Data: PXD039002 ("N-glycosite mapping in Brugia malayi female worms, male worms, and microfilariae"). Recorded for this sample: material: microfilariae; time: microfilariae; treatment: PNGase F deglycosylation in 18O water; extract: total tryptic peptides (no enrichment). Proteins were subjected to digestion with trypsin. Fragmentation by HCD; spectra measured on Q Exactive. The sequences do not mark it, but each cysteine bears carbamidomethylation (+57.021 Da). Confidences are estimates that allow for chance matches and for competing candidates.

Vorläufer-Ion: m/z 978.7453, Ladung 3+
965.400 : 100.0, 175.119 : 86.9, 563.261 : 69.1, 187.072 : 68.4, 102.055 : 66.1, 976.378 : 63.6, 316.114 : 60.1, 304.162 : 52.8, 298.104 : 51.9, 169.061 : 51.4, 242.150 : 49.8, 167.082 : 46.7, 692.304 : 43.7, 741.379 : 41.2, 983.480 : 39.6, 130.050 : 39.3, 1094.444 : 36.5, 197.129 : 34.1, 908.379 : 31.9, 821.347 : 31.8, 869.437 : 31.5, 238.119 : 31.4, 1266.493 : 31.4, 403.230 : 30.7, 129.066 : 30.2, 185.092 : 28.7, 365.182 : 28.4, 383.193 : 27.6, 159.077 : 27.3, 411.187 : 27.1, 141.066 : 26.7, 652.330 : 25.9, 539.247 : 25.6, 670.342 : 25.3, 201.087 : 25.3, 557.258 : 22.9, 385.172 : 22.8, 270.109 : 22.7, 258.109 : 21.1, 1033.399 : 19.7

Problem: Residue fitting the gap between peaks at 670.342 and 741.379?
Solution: The step is 71.037; alanine (A) has residue mass 71.037 and matches it.

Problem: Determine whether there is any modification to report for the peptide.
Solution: None to report.

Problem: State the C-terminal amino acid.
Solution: R = arginine.

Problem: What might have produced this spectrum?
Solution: EGEIQLAGANPSAEGEDGDEGSEECVER
Reliability: 99%

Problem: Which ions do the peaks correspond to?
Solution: 965.400 y8; 175.119 y1; 563.261 y4; 187.072 b2; 102.055 a1; 976.378 y18^2; 316.114 b3; 304.162 y2; 298.104 b3-18; 169.061 b2-18; 242.150 internal-IQ; 167.082 internal-PS-18; 692.304 y5; 741.379 b7; 983.480 b10; 1094.444 y9; 908.379 y7; 821.347 y6; 869.437 b9; 1266.493 y11; 403.230 y3; 129.066 internal-AG; 185.092 internal-PS; 159.077 a2; 411.187 b4-18; 652.330 b6-18; 539.247 b5-18; 670.342 b6; 201.087 internal-AE; 557.258 b5; 385.172 internal-PSAE; 258.109 internal-AEG; 1033.399 y19^2

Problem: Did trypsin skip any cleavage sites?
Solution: No site was missed.

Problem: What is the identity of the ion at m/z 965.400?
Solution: Peak at m/z 965.400, assigned y8: the last 8 residues (GSEECVER), charge 1+.

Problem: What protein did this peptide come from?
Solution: Translationally-controlled tumor protein homolog (P90697), residues 39 to 66; it is shared, with other genes numbering 2.

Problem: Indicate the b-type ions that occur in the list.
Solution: b2, b3, b5, b6, b7, b9 and b10.